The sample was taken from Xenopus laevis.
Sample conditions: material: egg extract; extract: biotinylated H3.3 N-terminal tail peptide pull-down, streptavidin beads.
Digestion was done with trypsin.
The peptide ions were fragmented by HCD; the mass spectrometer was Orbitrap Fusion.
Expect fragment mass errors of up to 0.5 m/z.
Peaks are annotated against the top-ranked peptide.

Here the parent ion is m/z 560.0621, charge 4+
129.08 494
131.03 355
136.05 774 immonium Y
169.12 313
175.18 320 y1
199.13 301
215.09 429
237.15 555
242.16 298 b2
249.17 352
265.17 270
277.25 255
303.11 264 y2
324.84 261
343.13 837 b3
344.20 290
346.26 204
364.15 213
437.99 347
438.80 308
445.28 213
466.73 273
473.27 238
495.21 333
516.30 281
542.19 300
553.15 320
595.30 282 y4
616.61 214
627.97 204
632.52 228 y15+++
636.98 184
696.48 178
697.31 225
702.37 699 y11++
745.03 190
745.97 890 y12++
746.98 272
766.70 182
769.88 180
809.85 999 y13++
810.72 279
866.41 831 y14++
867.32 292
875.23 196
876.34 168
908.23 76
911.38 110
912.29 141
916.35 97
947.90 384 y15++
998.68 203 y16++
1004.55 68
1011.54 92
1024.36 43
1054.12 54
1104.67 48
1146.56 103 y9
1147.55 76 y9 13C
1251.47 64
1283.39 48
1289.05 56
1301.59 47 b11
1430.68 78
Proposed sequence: IQTYLQSTRPIIDLYEKR, 99%
Explained intensity: 40% | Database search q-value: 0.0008 | Protein match: UMP-CMP kinase (cmpk1, Q7ZX23) | Residues: 152-169 | Species: Xenopus laevis | Residues whose order the peaks leave open: I1-Q2, T8-R9, P10-I11, I12-L14, Y15-E16